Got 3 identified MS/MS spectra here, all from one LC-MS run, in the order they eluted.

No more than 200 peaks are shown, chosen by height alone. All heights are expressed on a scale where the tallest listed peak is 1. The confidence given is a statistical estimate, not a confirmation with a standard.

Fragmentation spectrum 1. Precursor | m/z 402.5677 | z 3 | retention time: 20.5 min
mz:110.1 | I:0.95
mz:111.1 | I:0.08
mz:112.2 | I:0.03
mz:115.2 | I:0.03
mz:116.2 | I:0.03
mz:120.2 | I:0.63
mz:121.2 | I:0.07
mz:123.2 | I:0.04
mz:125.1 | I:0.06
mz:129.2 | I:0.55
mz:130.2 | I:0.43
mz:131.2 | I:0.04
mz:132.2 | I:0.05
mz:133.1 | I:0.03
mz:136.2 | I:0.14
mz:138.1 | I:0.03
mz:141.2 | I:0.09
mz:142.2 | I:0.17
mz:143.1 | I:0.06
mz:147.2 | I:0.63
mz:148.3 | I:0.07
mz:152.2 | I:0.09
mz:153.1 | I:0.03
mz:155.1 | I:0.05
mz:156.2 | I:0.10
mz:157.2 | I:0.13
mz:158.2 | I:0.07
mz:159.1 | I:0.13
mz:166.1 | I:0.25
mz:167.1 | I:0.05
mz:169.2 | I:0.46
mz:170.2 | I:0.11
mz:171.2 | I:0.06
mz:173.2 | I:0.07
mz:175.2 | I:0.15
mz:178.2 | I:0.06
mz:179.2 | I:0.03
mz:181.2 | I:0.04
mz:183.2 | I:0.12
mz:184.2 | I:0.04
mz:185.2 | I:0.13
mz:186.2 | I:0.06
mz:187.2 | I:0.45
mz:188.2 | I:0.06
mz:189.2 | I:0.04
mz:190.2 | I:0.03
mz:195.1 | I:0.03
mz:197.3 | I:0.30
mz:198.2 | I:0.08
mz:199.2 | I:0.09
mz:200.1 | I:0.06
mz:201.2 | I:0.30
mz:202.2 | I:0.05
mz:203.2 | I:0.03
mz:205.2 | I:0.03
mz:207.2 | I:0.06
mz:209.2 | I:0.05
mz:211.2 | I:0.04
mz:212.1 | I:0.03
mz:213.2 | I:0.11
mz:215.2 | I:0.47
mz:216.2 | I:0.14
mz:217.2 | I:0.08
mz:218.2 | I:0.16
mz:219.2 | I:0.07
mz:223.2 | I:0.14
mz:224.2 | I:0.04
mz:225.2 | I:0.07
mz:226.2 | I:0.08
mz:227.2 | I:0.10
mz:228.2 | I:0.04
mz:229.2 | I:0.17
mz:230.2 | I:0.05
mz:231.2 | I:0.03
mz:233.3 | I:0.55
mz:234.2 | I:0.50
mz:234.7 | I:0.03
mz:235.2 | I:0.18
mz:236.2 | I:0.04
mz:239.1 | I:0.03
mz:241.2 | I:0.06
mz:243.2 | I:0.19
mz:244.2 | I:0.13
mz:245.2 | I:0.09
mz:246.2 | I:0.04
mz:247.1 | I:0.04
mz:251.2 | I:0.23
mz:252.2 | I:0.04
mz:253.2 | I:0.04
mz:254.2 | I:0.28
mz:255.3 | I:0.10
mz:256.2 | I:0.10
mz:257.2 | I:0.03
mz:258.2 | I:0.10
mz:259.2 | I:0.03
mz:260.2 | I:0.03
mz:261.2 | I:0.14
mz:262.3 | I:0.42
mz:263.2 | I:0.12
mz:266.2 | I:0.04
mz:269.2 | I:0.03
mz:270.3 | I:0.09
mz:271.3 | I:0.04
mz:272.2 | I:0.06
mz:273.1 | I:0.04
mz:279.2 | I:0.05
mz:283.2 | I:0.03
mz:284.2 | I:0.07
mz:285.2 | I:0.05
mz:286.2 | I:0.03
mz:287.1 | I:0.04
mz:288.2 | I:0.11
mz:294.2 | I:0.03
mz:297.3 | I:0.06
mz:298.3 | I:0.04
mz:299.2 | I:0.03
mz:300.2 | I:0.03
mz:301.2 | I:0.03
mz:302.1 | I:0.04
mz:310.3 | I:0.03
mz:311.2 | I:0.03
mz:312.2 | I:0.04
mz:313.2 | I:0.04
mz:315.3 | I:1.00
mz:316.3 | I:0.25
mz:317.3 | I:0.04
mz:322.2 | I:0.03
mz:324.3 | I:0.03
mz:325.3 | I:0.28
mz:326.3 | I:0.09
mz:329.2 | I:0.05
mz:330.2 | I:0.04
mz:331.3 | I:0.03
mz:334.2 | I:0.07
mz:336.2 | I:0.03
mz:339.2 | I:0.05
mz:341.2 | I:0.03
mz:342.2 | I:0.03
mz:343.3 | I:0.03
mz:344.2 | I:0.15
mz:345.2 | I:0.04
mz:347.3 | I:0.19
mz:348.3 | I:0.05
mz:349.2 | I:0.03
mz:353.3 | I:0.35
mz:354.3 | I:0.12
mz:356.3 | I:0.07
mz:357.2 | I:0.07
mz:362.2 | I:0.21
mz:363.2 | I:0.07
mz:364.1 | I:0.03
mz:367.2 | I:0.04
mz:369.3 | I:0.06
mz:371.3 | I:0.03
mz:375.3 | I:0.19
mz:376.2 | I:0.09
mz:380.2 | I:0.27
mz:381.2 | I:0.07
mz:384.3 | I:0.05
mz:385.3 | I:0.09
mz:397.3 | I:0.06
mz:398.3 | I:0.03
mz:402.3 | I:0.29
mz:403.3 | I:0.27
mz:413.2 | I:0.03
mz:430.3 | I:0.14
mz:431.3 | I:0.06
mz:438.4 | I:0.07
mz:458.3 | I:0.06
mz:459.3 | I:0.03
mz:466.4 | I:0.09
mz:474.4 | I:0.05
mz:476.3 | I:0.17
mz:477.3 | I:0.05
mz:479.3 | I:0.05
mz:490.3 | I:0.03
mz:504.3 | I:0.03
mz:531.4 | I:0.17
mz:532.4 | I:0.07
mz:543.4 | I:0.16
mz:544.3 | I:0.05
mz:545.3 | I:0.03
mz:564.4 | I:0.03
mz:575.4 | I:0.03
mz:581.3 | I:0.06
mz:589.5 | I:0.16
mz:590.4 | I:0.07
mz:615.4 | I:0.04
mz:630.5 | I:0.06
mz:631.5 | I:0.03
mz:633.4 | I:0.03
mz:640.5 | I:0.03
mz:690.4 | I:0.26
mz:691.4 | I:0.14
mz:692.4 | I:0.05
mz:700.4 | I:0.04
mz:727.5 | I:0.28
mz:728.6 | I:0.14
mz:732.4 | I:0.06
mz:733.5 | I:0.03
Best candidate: VEIHPVGVIDK [probable, 85%]
Measured neutral mass: 1204.681 Da
Order not fixed by the main ion series: V1-E2, I3-H4
What each peak is:
H immonium 110.1
y1-H2O 129.2
y1 147.2
a2 201.2
b2 229.2
y2 262.3
y3 375.3
y4 474.4
b4 479.3
y5 531.4
y5 iso1 532.4
y6 630.5
y6 iso1 631.5
y7 727.5
y7 iso1 728.6

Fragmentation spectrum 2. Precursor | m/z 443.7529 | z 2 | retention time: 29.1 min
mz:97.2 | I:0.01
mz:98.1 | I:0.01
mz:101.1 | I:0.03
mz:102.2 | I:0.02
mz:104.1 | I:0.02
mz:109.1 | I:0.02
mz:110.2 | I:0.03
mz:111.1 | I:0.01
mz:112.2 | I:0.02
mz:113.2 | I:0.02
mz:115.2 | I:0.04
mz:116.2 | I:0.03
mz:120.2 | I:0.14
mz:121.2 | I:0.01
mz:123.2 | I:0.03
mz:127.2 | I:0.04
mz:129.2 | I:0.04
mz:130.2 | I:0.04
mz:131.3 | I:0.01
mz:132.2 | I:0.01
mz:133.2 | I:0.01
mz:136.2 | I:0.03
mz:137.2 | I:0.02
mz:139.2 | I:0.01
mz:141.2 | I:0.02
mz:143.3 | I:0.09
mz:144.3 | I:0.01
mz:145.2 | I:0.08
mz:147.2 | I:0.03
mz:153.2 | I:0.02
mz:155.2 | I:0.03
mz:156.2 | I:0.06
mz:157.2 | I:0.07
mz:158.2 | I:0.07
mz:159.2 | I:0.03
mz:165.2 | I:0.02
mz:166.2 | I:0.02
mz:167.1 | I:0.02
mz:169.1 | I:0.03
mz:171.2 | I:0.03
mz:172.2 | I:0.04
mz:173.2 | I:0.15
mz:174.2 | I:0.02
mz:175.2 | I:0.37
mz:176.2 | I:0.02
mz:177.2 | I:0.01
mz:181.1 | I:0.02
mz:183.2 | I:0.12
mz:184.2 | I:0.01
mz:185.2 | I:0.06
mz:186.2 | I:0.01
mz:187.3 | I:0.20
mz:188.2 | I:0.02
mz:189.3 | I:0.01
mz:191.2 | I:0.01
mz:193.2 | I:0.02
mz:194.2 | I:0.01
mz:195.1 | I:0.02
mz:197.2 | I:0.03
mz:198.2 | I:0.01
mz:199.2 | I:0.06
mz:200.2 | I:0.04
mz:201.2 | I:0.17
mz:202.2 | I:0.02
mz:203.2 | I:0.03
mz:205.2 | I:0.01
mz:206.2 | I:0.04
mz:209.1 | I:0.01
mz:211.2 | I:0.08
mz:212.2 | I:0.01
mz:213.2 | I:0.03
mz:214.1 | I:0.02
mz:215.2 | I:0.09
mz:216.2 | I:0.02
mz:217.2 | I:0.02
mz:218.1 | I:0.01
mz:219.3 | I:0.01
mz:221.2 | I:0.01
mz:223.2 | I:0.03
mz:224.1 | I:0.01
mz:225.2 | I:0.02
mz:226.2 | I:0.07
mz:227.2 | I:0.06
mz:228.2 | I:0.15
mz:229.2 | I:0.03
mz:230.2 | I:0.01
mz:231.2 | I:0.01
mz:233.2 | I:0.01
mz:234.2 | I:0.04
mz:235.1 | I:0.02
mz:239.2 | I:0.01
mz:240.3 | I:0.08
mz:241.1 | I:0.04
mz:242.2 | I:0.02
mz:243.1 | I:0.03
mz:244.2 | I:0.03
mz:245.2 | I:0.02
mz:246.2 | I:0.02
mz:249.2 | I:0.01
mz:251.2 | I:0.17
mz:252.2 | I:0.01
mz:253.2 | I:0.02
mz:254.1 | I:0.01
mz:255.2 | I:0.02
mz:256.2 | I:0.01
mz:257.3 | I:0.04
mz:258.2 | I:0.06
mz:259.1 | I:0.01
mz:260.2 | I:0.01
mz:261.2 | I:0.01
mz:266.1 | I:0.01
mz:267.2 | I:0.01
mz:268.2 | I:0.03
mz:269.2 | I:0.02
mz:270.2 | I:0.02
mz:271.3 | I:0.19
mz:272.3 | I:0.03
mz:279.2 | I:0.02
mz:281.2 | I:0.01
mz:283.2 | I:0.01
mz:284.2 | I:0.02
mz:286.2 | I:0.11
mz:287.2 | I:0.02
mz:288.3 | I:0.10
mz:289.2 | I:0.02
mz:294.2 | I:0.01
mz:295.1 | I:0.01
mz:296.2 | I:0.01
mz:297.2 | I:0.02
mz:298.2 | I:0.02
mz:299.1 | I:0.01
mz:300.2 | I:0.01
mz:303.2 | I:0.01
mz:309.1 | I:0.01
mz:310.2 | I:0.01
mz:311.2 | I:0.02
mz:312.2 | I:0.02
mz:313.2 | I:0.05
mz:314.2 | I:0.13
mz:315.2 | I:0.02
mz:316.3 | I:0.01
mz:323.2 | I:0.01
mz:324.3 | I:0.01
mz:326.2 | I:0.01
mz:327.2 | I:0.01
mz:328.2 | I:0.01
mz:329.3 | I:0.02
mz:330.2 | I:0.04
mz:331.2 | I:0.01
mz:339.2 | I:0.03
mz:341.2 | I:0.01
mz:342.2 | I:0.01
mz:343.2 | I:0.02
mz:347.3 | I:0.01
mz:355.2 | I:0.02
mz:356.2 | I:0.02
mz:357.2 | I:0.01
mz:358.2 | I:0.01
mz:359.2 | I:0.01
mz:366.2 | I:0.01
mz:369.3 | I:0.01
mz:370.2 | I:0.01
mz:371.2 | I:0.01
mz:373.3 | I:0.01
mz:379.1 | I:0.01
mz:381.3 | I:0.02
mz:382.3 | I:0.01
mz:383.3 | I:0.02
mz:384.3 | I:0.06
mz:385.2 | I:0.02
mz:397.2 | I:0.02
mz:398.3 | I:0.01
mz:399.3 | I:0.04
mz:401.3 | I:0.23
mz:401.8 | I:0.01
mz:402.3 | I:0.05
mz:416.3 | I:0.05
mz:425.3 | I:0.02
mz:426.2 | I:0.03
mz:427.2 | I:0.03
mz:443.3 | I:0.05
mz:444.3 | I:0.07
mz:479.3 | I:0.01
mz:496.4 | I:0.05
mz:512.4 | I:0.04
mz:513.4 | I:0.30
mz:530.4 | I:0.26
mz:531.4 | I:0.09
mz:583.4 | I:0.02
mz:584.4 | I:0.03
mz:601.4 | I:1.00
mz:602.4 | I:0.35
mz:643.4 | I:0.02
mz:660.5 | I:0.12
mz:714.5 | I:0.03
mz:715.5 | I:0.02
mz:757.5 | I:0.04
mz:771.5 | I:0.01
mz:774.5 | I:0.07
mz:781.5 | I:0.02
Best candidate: DGIAEILR [confident, 98%]
Measured neutral mass: 885.491 Da
Order not fixed by the main ion series: D1-G2
What each peak is:
a2 145.2
b2-H2O 155.2
y1-NH3 158.2
b2 173.2
y1 175.2
a3 258.2
b3-H2O 268.2
y2-NH3 271.3
b3 286.2
y2 288.3
b4-H2O 339.2
y3-NH3 384.3
y3-NH3 iso1 385.2
y3 401.3
y4-H2O 512.4
y4-NH3 513.4
y4 530.4
y4 iso1 531.4
y5-H2O 583.4
y5-NH3 584.4
y5 601.4
y5 iso1 602.4
y6 714.5
y6 iso1 715.5

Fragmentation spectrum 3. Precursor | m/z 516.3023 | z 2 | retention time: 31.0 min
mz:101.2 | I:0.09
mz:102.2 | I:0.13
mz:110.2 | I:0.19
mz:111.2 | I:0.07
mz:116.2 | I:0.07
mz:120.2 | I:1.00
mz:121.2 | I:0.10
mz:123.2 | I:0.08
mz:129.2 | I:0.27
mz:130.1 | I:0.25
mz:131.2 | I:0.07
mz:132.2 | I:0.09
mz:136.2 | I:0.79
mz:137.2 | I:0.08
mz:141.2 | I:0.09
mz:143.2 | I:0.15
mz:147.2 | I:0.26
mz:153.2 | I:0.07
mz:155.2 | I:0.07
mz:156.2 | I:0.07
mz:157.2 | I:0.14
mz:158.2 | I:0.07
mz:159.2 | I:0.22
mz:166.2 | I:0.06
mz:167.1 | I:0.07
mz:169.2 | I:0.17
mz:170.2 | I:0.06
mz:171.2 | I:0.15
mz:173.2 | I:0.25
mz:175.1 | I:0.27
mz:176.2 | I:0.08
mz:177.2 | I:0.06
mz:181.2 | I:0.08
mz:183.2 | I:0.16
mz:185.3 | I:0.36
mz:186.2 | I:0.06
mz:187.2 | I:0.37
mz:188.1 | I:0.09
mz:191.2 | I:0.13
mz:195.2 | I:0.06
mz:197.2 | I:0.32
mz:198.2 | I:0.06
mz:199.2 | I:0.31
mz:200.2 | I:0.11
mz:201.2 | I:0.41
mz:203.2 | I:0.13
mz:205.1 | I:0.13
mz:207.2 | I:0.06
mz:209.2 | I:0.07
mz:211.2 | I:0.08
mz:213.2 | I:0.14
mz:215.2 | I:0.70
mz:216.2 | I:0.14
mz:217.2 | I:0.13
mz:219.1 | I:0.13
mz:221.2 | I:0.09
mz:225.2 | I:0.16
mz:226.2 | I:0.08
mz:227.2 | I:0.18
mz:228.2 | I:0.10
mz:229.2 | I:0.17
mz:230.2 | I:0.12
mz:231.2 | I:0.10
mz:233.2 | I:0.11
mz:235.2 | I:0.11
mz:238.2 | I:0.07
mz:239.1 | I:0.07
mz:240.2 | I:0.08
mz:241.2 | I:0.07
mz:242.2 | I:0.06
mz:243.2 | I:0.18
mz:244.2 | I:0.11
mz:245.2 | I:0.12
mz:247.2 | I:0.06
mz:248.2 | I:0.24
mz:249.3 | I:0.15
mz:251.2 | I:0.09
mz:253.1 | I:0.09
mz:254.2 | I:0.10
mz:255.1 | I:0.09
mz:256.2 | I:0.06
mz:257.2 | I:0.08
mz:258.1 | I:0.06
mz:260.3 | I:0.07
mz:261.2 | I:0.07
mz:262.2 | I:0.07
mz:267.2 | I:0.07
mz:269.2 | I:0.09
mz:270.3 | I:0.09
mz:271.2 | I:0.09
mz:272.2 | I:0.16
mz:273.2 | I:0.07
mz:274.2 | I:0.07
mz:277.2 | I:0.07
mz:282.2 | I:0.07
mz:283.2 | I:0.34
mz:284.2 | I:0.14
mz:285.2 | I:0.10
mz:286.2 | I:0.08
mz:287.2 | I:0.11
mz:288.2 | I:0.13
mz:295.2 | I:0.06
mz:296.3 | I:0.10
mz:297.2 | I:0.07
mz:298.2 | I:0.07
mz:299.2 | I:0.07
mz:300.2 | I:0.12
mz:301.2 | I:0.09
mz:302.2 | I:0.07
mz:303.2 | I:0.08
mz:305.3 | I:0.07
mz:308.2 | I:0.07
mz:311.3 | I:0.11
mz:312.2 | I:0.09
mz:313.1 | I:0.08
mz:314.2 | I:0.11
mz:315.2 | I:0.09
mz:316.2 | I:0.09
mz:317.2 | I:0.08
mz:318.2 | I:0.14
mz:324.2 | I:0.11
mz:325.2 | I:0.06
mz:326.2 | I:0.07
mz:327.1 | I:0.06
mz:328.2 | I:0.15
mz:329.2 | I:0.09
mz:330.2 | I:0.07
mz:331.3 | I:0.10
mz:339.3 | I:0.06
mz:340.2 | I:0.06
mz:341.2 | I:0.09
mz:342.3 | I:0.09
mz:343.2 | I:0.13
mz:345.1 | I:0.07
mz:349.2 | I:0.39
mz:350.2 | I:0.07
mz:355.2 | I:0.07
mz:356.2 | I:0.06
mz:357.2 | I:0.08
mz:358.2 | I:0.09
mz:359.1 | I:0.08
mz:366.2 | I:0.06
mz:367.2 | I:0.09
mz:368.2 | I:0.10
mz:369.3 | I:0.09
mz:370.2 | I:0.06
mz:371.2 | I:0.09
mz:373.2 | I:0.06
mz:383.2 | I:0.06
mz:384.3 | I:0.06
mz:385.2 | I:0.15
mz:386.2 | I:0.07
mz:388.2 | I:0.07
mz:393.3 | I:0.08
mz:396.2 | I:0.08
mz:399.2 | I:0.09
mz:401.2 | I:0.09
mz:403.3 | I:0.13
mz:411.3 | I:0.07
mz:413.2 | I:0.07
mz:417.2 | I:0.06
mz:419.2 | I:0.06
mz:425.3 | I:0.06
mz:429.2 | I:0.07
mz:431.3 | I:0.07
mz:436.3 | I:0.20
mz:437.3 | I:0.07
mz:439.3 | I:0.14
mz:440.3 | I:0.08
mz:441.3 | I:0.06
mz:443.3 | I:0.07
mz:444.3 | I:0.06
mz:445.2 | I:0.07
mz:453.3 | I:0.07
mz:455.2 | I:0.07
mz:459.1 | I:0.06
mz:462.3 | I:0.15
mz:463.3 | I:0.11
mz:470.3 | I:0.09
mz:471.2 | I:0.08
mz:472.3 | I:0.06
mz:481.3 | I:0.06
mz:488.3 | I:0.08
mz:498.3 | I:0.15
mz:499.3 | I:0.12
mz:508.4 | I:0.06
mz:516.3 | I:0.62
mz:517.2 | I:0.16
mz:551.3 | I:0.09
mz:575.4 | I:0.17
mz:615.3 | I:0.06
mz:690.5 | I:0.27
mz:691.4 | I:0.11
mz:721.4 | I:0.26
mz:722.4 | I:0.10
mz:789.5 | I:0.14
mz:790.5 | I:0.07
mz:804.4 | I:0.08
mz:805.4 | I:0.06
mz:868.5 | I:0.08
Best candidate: ELVDLITTK [confident, 98%]
Measured neutral mass: 1030.590 Da
Order not fixed by the main ion series: E1-L2
What each peak is:
a1 102.2
y1-H2O 129.2
y1 147.2
a2 215.2
b2-H2O 225.2
b2 243.2
y2 248.2
a3 314.2
b3-H2O 324.2
y3-H2O 331.3
b3 342.3
y3 349.2
y3 iso1 350.2
b4-H2O 439.3
y4 462.3
y5 575.4
y6 690.5
y6 iso1 691.4
y7 789.5
y7 iso1 790.5

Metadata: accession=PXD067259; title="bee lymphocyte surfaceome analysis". Origin (species): Apis mellifera. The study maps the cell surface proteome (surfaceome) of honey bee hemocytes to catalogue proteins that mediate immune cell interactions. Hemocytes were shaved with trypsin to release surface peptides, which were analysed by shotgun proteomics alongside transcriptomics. Experimental condition: material: hemocytes; extract: cell-surface tryptic shaving peptides. Digestion enzyme: trypsin. Instrument: Orbitrap Exploris 240 (fragmentation by HCD). Low-resolution MS/MS; allow 0.5 m/z on fragment masses.